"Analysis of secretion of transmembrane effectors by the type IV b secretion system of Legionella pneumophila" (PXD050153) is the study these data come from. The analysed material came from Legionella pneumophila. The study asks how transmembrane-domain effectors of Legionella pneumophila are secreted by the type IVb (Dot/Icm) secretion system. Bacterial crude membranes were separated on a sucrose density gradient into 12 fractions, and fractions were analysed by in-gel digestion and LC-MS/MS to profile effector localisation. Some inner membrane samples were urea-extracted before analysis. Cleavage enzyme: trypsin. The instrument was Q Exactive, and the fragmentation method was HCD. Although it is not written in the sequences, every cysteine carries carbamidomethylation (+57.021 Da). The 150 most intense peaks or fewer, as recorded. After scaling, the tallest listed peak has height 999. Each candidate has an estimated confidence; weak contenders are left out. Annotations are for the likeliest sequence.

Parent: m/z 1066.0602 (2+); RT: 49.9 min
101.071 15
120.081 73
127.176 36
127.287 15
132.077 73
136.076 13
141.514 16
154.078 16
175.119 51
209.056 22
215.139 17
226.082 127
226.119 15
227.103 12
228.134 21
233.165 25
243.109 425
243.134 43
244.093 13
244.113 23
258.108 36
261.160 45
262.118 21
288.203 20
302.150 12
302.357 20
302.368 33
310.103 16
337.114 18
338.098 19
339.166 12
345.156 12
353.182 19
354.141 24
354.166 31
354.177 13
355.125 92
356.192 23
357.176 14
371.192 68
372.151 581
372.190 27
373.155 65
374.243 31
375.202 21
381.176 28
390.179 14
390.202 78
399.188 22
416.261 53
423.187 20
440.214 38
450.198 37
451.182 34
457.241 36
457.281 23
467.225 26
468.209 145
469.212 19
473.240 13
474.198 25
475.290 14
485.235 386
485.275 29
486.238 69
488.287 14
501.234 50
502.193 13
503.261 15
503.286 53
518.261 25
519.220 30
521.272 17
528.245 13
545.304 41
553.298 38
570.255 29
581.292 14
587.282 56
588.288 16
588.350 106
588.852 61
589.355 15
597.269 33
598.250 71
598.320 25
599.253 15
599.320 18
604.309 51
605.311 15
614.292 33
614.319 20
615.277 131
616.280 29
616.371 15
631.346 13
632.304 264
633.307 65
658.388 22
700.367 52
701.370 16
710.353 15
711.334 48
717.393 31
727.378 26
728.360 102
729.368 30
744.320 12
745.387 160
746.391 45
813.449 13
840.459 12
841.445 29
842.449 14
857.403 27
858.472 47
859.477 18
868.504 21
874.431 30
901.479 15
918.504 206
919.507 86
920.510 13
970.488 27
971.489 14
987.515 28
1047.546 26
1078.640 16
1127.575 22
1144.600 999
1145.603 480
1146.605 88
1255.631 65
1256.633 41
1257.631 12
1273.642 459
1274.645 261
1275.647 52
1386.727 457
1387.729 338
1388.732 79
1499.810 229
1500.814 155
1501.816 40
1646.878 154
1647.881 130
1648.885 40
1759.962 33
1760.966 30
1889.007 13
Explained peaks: 175.119 is y(1); 288.203 is y(2); 416.261 is y(3); 545.304 is y(4); 658.388 is y(5); 918.504 is y(7); 1047.546 is y(8); 1144.600 is y(9); 1273.642 is y(10); 1386.727 is y(11); 1499.810 is y(12); 1646.878 is y(13); 1759.962 is y(14); 1889.007 is y(15); 243.109 is b(2); 372.151 is b(3); 485.235 is b(4); 632.304 is b(5); 745.387 is b(6); 858.472 is b(7); 987.515 is b(8); 901.479 is y(7)-NH3; 1127.575 is y(9)-NH3; 1255.631 is y(10)-H2O; 226.082 is b(2)-NH3; 354.141 is b(3)-H2O; 355.125 is b(3)-NH3; 467.225 is b(4)-H2O; 468.209 is b(4)-NH3; 614.292 is b(5)-H2O; 615.277 is b(5)-NH3; 727.378 is b(6)-H2O; 728.360 is b(6)-NH3; 840.459 is b(7)-H2O; 841.445 is b(7)-NH3; 970.488 is b(8)-NH3; 457.241 is a(4); 604.309 is a(5); 717.393 is a(6); 215.139 is internal EL-CO; 227.103 is internal EP; 233.165 is internal LF-CO; 243.134 is internal EL; 258.108 is internal QE; 261.160 is internal LF; 353.182 is internal QEL-H2O; 371.192 is internal QEL; 372.190 is internal ELF-H2O; 374.243 is internal LFI; 390.202 is internal ELF; 503.286 is internal ELFI; 518.261 is internal QELF; 101.071 is Q immonium; 120.081 is F immonium; 136.076 is Y immonium; 244.113 is b(2)+i; 373.155 is b(3)+i; 469.212 is b(4)-NH3+i; 486.238 is b(4)+i; 605.311 is a(5)+i; 616.280 is b(5)-NH3+i; 633.307 is b(5)+i; 729.368 is b(6)-NH3+i; 746.391 is b(6)+i; 842.449 is b(7)-NH3+i; 859.477 is b(7)+i; 919.507 is y(7)+i; 920.510 is y(7)+2i; 971.489 is b(8)-NH3+i; 1145.603 is y(9)+i; 1146.605 is y(9)+2i; 1256.633 is y(10)-H2O+i; 1257.631 is y(10)-H2O+2i; 1274.645 is y(10)+i; 1275.647 is y(10)+2i; 1387.729 is y(11)+i; 1388.732 is y(11)+2i; 1500.814 is y(12)+i; 1501.816 is y(12)+2i; 1647.881 is y(13)+i; 1648.885 is y(13)+2i; 1760.966 is y(14)+i
Rank 1: NQELFIIEPEPYLEQLR, probability 0.99
Mods: none
Molecular formula: C98H151N23O30
Error: +2.9 ppm
Neutral mass: 2130.106 Da